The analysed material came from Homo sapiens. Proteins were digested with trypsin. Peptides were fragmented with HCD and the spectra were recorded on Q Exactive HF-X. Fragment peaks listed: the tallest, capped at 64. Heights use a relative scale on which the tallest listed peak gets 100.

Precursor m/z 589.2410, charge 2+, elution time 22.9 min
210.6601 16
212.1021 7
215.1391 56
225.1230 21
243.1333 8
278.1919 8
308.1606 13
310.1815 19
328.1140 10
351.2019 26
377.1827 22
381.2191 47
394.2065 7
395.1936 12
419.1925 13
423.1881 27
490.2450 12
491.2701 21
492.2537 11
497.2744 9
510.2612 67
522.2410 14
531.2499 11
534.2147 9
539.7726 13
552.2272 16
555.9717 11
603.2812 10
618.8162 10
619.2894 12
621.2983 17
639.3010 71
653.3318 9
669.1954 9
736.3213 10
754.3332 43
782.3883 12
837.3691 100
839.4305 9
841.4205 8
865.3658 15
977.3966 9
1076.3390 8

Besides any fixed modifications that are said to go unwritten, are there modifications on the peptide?
Yes, it carries phosphorylation on T3 and a heavy SILAC label on R9.

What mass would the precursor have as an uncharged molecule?
The value is 1176.467 Da, the product of (m/z − 1.00728) and 2.

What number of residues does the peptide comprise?
Number of residues: 9.

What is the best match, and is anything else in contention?
1. ELT[Phospho]DEEAER[Label:13C(6)] (prob. 0.99)

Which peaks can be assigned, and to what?
215.1391  a2
225.1230  b2-H2O
243.1333  b2
310.1815  y2
381.2191  y3
419.1925  y7-H3PO4++
492.2537  y4-H2O
510.2612  y4
621.2983  y5-H2O
639.3010  y5
736.3213  y6-H2O
754.3332  y6
837.3691  y7-H3PO4

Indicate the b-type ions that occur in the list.
b2.

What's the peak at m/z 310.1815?
That's y2 at m/z 310.1815, in other words the last 2 residues (ER), charge 1+.

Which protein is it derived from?
Nuclear migration protein nudC (NUDC, Q9Y266), residues 106 to 114.